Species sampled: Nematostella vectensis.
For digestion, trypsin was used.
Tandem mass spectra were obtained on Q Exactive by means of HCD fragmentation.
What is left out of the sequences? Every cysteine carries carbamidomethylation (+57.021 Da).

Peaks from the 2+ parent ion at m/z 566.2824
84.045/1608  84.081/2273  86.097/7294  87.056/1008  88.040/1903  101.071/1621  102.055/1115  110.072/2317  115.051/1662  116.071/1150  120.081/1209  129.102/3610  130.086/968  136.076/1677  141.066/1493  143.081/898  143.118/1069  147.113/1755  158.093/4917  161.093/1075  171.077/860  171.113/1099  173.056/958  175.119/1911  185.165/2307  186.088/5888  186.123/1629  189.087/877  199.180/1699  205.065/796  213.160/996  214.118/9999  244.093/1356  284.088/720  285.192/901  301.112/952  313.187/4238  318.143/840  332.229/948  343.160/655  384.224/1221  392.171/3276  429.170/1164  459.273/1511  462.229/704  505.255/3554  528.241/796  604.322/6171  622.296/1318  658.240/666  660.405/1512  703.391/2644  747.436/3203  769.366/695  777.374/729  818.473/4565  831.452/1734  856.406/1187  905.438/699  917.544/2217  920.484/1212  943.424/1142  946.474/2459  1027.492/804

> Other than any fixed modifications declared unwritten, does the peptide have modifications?
Modifications to report: none.

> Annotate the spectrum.
y1 = 175.119, y3 = 392.171, y4 = 505.255, y5 = 604.322, y6 = 703.391, y7 = 831.452, y8 = 946.474, b2 = 186.088, b3 = 301.112, b4 = 429.170, b5 = 528.241, b3-NH3 = 284.088, a1 = 87.056, a2 = 158.093, internal DQV = 343.160, imm Q-NH3 = 84.045, imm L/I = 86.097, imm D = 88.040, imm Q = 101.071

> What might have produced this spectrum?
NADQVVLGCR, very strong, 99%

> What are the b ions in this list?
b2, b3, b4 and b5.

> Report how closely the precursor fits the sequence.
That is an error of 0.0 ppm, since the calculated m/z is 566.2824.

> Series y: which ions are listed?
y1, y3, y4, y5, y6, y7 and y8.